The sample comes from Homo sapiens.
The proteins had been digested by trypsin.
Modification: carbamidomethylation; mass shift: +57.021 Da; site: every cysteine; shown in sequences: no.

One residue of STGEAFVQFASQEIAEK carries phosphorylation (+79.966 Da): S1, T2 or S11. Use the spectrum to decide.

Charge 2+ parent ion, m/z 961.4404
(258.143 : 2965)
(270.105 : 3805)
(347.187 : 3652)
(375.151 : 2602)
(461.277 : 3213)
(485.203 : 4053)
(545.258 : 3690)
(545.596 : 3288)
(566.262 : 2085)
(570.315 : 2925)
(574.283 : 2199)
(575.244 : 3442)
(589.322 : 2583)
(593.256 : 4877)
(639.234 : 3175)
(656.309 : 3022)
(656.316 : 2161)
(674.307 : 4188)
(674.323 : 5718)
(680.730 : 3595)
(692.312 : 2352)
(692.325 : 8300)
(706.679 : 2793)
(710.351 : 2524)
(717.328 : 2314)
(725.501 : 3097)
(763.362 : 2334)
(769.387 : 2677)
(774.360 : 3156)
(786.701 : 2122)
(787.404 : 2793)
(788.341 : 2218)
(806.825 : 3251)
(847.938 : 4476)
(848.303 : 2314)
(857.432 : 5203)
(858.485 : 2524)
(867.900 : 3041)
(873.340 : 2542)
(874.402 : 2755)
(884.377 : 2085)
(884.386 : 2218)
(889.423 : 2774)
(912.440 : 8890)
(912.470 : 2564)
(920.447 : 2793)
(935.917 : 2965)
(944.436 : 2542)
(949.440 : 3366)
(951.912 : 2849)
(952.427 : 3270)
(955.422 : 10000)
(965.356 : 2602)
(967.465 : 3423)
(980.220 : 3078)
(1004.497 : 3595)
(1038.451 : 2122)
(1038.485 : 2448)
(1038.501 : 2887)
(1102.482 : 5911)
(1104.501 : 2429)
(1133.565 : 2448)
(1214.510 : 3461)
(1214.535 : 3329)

Modification at S11 explains b7 at 692.325, y8 at 955.422 and y9 at 1102.482; modification at T2 does not. The modification must be on S11, not on S1, to fit b7 at 692.325, y8 at 955.422 and y9 at 1102.482. It sits on S11: STGEAFVQFAS(ph)QEIAEK.

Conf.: highly likely, 90%
Labelled peaks:
- y2-H2O, 258.14
- b4, 375.15
- b6-H2O, 575.24
- y5, 589.32
- b6, 593.26
- y11-H2O²⁺, 656.31
- b7-H2O, 674.31
- b7, 692.33
- y13²⁺, 774.36
- y8-H3PO4, 857.43
- y7, 884.38
- precursor-H3PO4²⁺, 912.44
- b9-H2O, 949.44
- precursor-H2O²⁺, 952.43
- y8, 955.42
- y9-H3PO4, 1004.50
- b10, 1038.49
- y9, 1102.48